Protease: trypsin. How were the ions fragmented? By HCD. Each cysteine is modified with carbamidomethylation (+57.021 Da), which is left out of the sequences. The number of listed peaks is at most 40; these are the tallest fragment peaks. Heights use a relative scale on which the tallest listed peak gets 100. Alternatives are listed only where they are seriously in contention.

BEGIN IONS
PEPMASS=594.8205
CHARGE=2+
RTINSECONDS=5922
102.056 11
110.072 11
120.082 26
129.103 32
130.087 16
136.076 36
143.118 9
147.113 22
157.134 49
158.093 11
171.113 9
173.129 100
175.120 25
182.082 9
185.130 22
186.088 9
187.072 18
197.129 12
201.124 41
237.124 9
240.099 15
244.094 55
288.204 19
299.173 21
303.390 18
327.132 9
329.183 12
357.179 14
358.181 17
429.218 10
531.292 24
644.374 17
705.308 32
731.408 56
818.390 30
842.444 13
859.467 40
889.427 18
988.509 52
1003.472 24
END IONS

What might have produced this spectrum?
1. SLEQSLNELR (0.99)

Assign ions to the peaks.
immonium E = 102.056 | y1-NH3 = 158.093 | a2 = 173.129 | y1 = 175.120 | b2 = 201.124 | int. NE = 244.094 | y2 = 288.204 | int. QSL = 329.183 | int. LNE = 357.179 | y4 = 531.292 | y5 = 644.374 | y6 = 731.408 | y7-NH3 = 842.444 | y7 = 859.467 | y8 = 988.509

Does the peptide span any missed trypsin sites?
No missed sites.

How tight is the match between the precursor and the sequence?
The m/z calculates to 594.8146, so the error is +9.9 ppm.

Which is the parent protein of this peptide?
LD25952p (Acbp7, Q9VQI6), residues 260 to 269.